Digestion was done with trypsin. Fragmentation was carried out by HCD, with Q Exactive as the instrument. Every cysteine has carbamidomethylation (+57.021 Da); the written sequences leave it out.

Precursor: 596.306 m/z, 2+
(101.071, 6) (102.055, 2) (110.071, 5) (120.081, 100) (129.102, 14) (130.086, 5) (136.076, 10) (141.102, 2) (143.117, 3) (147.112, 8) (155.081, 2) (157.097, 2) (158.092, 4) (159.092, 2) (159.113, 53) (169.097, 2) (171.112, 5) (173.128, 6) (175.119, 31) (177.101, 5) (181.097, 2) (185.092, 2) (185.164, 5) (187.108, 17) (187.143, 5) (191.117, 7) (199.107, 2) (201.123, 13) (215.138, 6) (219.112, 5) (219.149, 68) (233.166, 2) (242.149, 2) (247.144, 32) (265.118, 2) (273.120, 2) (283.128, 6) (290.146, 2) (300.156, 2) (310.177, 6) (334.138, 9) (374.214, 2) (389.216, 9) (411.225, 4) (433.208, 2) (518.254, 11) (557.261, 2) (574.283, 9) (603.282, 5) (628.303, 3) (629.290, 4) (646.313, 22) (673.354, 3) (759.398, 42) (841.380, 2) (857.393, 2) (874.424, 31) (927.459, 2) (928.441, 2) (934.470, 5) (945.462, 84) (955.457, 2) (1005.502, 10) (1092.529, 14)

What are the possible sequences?
VFADLQEVDR (prob. 0.99)

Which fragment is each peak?
immonium Q	101.071
immonium E	102.055
immonium F	120.081
y1-NH3	158.092
y1	175.119
FA-CO internal	191.117
FA internal	219.112
a2	219.149
LQ internal	242.149
b2	247.144
y2-NH3	273.120
y2	290.146
ADL internal	300.156
FAD internal	334.138
y3	389.216
b4	433.208
y4	518.254
y5-H2O	628.303
y5-NH3	629.290
y5	646.313
y6	759.398
y7-NH3	857.393
y7	874.424
y8-H2O	927.459
y8-NH3	928.441
y8	945.462
y9	1092.529

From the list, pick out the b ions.
b2 and b4.

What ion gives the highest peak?
For m/z 120.081, the assignment is immonium F: the immonium ion of phenylalanine.